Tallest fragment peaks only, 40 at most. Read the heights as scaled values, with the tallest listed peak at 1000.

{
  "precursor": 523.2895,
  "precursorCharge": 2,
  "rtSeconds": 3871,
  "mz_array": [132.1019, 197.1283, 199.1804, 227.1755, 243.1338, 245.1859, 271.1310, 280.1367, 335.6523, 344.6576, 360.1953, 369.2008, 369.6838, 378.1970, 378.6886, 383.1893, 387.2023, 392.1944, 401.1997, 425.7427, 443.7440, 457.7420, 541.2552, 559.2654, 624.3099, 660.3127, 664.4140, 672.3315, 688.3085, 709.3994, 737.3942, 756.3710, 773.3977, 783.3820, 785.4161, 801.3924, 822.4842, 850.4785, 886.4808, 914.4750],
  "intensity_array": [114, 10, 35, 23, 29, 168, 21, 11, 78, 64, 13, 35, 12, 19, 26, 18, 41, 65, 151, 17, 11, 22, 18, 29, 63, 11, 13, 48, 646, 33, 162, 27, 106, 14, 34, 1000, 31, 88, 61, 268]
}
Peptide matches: {"RM(ox)GPTELLI": "99%"}
Formula: C45H80N12O14S; Intensity explained: 88%; Cleavages seen: 4 of 8; Protein: Fibrinogen beta chain (FGB, P02675); Position in protein: 334-342; Organism: Homo sapiens; Observed mass: 1044.564 Da; Residues whose order the peaks leave open: R1-T5
Explained peaks: 132.1019 is y1 +I, 245.1859 is y2 +L, 559.2654 is b5, 280.1367 is b5^2+, 688.3085 is b6 +E, 344.6576 is b6^2+, 801.3924 is b7 +L, 401.1997 is b7^2+, 914.4750 is b8 +L, 457.7420 is b8^2+, 227.1755 is y2-H2O, 541.2552 is b5-H2O, 271.1310 is b5-H2O^2+, 624.3099 is b6-CH4SO, 335.6523 is b6-H2O^2+, 737.3942 is b7-CH4SO, 783.3820 is b7-H2O, 392.1944 is b7-H2O^2+, 850.4785 is b8-CH4SO, 660.3127 is a6, 773.3977 is a7, 886.4808 is a8, 243.1338 is internal-EL

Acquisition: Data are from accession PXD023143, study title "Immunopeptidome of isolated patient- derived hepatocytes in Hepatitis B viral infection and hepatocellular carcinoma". The sample was obtained from Homo sapiens. Recorded for this sample: extract: HLA-I bound peptides (immunoprecipitation). No protease digestion was performed before the peptides were measured. Mass spectrometer: Orbitrap Fusion Lumos. Fragmentation method: HCD.